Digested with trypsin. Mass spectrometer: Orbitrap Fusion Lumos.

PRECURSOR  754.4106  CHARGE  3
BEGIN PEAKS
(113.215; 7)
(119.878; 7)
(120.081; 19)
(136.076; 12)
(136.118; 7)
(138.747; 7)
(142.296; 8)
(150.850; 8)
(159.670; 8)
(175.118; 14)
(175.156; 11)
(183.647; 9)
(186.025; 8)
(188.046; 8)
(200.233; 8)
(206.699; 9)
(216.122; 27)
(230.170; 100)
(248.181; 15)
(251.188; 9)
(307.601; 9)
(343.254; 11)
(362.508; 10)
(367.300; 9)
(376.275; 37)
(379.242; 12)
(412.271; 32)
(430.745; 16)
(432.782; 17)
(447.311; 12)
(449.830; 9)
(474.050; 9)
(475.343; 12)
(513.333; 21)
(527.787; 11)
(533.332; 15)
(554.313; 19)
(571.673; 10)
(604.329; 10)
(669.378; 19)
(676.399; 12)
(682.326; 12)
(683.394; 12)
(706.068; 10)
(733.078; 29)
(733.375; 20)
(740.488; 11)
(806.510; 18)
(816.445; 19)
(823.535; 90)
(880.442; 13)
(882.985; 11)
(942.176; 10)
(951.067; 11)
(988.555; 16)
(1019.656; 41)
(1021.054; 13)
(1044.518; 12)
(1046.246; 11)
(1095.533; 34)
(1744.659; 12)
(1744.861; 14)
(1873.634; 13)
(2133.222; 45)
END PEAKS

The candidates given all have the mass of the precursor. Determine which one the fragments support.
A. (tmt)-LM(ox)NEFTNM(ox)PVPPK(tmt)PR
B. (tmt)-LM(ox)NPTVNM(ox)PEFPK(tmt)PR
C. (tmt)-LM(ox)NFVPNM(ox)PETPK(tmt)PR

(tmt)-LM(ox)NEFTNM(ox)PVPPK(tmt)PR, labeled A.

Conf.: 0.99
Labelled peaks:
- immonium F, 120.081
- y1, 175.118
- tag ion, 230.170
- b1, 343.254
- y5 2+, 412.271
- b3, 604.329
- b4-CH4SO, 669.378
- p-CH4SO 3+, 733.078
- b4, 733.375
- y5-NH3, 806.510
- b5-CH4SO, 816.445
- y5, 823.535
- b5, 880.442
- y7, 1019.656
- b7, 1095.533